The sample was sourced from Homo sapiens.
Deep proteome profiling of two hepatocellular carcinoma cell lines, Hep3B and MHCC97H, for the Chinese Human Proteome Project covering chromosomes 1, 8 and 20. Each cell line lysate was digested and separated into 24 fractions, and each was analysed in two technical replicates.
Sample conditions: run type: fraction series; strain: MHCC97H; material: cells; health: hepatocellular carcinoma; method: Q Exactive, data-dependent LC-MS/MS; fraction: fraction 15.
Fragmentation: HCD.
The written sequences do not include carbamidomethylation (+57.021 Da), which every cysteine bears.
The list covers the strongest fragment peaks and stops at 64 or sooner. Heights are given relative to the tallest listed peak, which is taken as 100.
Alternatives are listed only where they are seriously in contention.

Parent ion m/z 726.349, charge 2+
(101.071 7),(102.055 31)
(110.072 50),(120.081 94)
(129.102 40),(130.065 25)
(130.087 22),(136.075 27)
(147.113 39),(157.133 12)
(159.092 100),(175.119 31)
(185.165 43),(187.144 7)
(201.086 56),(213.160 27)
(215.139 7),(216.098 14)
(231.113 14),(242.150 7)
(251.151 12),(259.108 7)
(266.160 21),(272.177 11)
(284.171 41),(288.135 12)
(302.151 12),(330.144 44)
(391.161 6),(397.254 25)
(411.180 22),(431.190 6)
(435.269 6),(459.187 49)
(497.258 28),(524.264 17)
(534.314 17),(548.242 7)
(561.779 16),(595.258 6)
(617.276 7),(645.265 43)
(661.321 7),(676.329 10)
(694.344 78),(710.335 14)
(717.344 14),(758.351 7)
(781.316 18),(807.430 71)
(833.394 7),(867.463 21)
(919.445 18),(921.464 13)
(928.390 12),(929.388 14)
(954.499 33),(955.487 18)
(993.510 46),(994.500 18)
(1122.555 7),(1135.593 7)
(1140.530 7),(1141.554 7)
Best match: (pyro)-QFAEWICHLHK
Confidence: 99%
Other candidates: -
Modifications: cyclisation to pyroglutamate on the N-terminus
Molecular formula: C68H94N18O16S
Calculated monoisotopic mass: 1450.6816 Da
Intensity explained: 69%
Bond coverage: 9 of 10
Source protein: Exosome RNA helicase MTR4 (MTREX, P42285)
Protein's organism: Homo sapiens
Neutral mass: 1450.683 Da
Explained peaks:
(101.071 7) Q immonium,(102.055 31) E immonium
(110.072 50) H immonium,(120.081 94) F immonium
(129.102 40) y1-H2O,(130.065 25) ?
(130.087 22) y1-NH3,(136.075 27) ?
(147.113 39) y1,(157.133 12) ?
(159.092 100) W immonium,(175.119 31) ?
(185.165 43) ?,(187.144 7) ?
(201.086 56) AE internal,(213.160 27) ?
(215.139 7) ?,(216.098 14) ?
(231.113 14) a2,(242.150 7) ?
(251.151 12) HL internal,(259.108 7) b2
(266.160 21) y2-H2O,(272.177 11) ?
(284.171 41) y2,(288.135 12) ?
(302.151 12) a3,(330.144 44) b3
(391.161 6) ?,(397.254 25) y3
(411.180 22) ICH internal,(431.190 6) a4
(435.269 6) ?,(459.187 49) b4
(497.258 28) y7++,(524.264 17) ICHL internal
(534.314 17) y4,(548.242 7) CHLH internal
(561.779 16) y8++,(595.258 6) ?
(617.276 7) a5,(645.265 43) b5
(661.321 7) ?,(676.329 10) ?
(694.344 78) y5,(710.335 14) ?
(717.344 14) precursor-H2O++,(758.351 7) b6
(781.316 18) ?,(807.430 71) y6
(833.394 7) ?,(867.463 21) ?
(919.445 18) ?,(921.464 13) ?
(928.390 12) ?,(929.388 14) ?
(954.499 33) ?,(955.487 18) ?
(993.510 46) y7,(994.500 18) ?
(1122.555 7) y8,(1135.593 7) ?
(1140.530 7) ?,(1141.554 7) ?